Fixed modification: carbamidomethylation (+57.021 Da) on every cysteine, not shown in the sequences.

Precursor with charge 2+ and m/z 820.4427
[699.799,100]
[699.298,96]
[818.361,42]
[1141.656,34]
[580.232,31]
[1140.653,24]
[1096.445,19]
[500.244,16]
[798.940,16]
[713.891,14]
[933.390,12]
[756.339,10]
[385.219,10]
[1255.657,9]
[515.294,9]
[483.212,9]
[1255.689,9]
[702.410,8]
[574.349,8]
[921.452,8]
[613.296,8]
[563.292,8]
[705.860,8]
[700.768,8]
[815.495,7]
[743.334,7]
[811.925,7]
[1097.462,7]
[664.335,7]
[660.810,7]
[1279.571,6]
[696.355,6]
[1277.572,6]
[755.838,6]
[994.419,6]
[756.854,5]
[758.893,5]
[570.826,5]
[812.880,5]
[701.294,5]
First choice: NVK[+43.0058]DPVEIQTLVNK
Conf.: low
Annotated peaks:
y5 574.349
y6 702.410
y7 815.495
y10 1140.653
y10^2 570.826
y11 1255.689
y12^2 713.891
b3 385.219
b4 500.244
b6 696.355
b4-NH3 483.212
b8-NH3 921.452
parent-NH3^2 811.925
y10 iso1 1141.656

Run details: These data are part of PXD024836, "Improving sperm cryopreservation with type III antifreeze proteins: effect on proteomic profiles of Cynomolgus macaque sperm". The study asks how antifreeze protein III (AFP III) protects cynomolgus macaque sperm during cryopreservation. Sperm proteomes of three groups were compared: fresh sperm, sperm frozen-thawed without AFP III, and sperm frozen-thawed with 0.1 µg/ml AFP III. Sample conditions: organism: Macaca fascicularis; material: sperm. Proteins were proteolysed with trypsin. Instrument | timsTOF Pro.